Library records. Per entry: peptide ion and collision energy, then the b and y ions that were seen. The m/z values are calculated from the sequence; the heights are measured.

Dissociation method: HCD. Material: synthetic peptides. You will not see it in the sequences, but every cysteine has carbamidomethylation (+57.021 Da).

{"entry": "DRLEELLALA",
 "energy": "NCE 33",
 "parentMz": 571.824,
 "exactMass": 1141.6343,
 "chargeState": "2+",
 "ms2": [[203.139, 33, "y2"], [274.176, 3, "y3"], [378.698, 9, "b6^2"], [435.240, 12, "b7^2"], [470.759, 5, "b8^2"], [514.262, 2, "b4"], [643.305, 12, "b5"], [756.389, 43, "b6"], [869.473, 40, "b7"], [940.510, 100, "b8"], [1053.594, 2, "b9"]]}

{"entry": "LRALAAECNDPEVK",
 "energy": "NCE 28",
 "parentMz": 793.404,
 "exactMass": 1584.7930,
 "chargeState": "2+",
 "ms2": [[147.113, 10, "y1"], [246.181, 24, "y2"], [270.192, 2, "b2"], [341.230, 1, "b3"], [375.224, 1, "y3"], [454.314, 2, "b4"], [472.277, 86, "y4"], [525.351, 3, "b5"], [557.769, 3, "b10^2"], [587.304, 1, "y5"], [596.388, 4, "b6"], [606.296, 2, "b11^2"], [670.817, 6, "b12^2"], [720.351, 4, "b13^2"], [725.430, 7, "b7"], [861.377, 4, "y7"], [885.461, 2, "b8"], [990.420, 2, "y8"], [999.504, 4, "b9"], [1061.457, 2, "y9"], [1114.531, 100, "b10"], [1132.494, 2, "y10"], [1316.615, 3, "y12"], [1340.626, 21, "b12"], [1439.695, 10, "b13"]]}

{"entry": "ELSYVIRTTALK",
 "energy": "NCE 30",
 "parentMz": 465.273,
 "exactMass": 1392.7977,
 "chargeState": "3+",
 "ms2": [[147.113, 23, "y1"], [243.134, 2, "b2"], [260.197, 7, "y2"], [331.234, 3, "y3"], [345.219, 6, "y6^2"], [401.761, 31, "y7^2"], [432.282, 1, "y4"], [451.295, 81, "y8^2"], [532.827, 37, "y9^2"], [533.329, 23, "y5"], [576.343, 100, "y10^2"], [632.885, 4, "y11^2"], [689.430, 3, "y6"], [802.515, 7, "y7"], [901.583, 6, "y8"]]}

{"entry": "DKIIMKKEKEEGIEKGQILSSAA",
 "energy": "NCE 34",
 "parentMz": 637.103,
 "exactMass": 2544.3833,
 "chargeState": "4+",
 "ms2": [[161.092, 100, "y2"], [244.129, 86, "b2"], [248.124, 14, "y3"], [335.156, 7, "y4"], [357.213, 69, "b3"], [429.267, 2, "b7^2"], [448.240, 2, "y5"], [458.255, 2, "b11^3"], [470.297, 26, "b4"], [477.262, 2, "b12^3"], [493.789, 2, "b8^2"], [502.275, 2, "y10^2"], [514.957, 5, "b13^3"], [557.836, 15, "b9^2"], [557.971, 4, "b14^3"], [587.327, 3, "y12^2"], [600.669, 3, "b15^3"], [601.338, 16, "b5"], [619.677, 4, "b16^3"], [622.358, 11, "b10^2"], [649.025, 4, "y18^3"], [662.363, 27, "b17^3"], [686.879, 18, "b11^2"], [689.383, 3, "y7"], [700.057, 57, "b18^3"], [715.390, 14, "b12^2"], [729.433, 22, "b6"], [737.752, 15, "b19^3"], [746.404, 9, "y8"], [766.763, 6, "b20^3"], [771.932, 25, "b13^2"], [795.773, 7, "b21^3"], [836.453, 27, "b14^2"], [900.500, 7, "b15^2"], [929.011, 12, "b16^2"], [986.570, 5, "b8"], [993.040, 19, "b17^2"], [1049.583, 12, "b18^2"]]}

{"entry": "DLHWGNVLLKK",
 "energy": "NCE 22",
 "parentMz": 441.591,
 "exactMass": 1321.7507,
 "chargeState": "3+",
 "ms2": [[147.113, 11, "y1"], [194.650, 3, "y3^2"], [229.118, 11, "b2"], [251.192, 20, "y4^2"], [275.208, 13, "y2"], [300.726, 13, "y5^2"], [357.747, 4, "y6^2"], [362.164, 12, "b6^2"], [366.177, 24, "b3"], [386.258, 11, "y7^2"], [388.292, 84, "y3"], [411.698, 17, "b7^2"], [468.240, 5, "b8^2"], [479.298, 40, "y8^2"], [501.376, 100, "y4"], [547.827, 91, "y9^2"], [552.257, 6, "b4"], [588.830, 1, "b10^2"], [600.444, 10, "y5"], [609.278, 8, "b5"], [714.487, 2, "y6"], [723.321, 83, "b6"], [771.509, 3, "y7"], [822.389, 62, "b7"], [935.473, 6, "b8"], [1048.557, 4, "b9"]]}